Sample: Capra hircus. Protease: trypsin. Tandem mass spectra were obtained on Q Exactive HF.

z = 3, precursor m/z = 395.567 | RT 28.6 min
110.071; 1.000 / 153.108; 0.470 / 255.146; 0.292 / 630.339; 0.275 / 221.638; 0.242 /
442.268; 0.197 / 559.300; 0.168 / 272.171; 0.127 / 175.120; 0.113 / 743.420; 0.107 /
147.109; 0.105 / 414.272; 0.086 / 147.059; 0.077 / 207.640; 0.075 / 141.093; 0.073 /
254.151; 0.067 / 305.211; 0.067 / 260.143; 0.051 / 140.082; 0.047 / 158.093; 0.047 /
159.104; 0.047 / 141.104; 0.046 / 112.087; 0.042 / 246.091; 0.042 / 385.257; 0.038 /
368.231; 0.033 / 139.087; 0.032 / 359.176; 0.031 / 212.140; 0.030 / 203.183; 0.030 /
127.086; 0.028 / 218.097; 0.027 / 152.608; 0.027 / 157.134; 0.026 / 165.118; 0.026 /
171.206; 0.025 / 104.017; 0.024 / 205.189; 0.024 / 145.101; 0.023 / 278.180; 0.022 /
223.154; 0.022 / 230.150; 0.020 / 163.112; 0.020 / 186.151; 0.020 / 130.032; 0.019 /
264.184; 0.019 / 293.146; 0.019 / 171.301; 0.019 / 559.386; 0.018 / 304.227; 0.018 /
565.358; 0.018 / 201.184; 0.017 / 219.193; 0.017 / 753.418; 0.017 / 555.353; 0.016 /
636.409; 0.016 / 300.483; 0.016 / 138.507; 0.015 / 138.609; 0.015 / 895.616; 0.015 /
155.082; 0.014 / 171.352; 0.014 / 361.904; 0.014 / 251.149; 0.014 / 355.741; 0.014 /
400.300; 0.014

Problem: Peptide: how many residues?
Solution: 7 residues.

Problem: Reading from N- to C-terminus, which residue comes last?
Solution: It is arginine (R).

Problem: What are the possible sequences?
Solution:
1) [iTRAQ8plex]-HLAC[Propionamide]LPR [90%]

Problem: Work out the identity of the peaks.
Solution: 110.071 H immonium | 255.146 y2-NH3 | 630.339 y5 | 221.638 b1++ | 442.268 b1 | 559.300 y4 | 272.171 y2 | 175.120 y1 | 743.420 y6 | 414.272 a1 | 305.211 tag ion | 158.093 y1-NH3 | 112.087 R-NH3 immonium | 246.091 AC[Propionamide] internal | 385.257 y3 | 368.231 y3-NH3 | 359.176 LAC[Propionamide] internal | 278.180 b2++ | 555.353 b2

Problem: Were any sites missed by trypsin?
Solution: Missed sites: 0.